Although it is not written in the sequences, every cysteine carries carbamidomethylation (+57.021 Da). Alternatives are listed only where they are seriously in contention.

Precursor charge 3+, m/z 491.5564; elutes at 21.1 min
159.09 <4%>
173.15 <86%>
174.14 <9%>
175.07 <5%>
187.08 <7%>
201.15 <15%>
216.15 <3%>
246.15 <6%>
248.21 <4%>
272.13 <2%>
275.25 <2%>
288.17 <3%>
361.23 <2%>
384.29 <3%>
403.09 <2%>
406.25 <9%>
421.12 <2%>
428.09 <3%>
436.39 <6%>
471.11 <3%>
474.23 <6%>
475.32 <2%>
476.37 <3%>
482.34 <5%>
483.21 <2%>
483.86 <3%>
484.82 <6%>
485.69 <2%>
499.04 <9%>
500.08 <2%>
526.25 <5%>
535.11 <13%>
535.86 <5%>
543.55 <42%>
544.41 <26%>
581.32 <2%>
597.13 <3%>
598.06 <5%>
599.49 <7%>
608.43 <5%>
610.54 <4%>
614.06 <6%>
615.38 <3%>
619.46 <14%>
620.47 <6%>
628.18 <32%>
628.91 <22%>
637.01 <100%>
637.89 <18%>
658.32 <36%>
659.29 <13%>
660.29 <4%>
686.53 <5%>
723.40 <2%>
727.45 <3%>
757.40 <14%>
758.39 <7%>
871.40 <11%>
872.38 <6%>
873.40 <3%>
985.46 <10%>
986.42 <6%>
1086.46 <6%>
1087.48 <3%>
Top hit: TVGETNNVDHCAR 0.99
Molecular formula: C57H93N21O23S | Mass error: -0.0 ppm | Matched intensity: 61% | Bonds covered: 11 of 12 | Order taken from the database: A12-R13
Interpreted peaks: 173.15: a2+, 201.15: b2+, 246.15: y2+, 272.13: y4++, 406.25: y3+, 436.39: y7++, 526.25: y4-NH3+, 535.11: y9-H2O++ or y9-NH3++, 543.55: y9++, 608.43: y10++, 637.01: y11++, 658.32: y5+, 659.29: y5+ M+1, 686.53: y12++, 757.40: y6+, 758.39: y6+ M+1, 871.40: y7+, 872.38: y7+ M+1, 985.46: y8+, 986.42: y8+ M+1, 1086.46: y9+, 1087.48: y9+ M+1

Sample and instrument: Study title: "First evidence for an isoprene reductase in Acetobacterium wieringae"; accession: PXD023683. Sample details: organism: enrichment culture (Acetobacterium wieringae and Comamonas sp.); material: cells; medium: H2/bicarbonate minimal medium; treatment: isoprene; time: 10 days. Protease used: trypsin. Precursors were fragmented using HCD; instrument: Orbitrap Fusion Lumos. The fragment scans are low resolution (about ±0.5 m/z).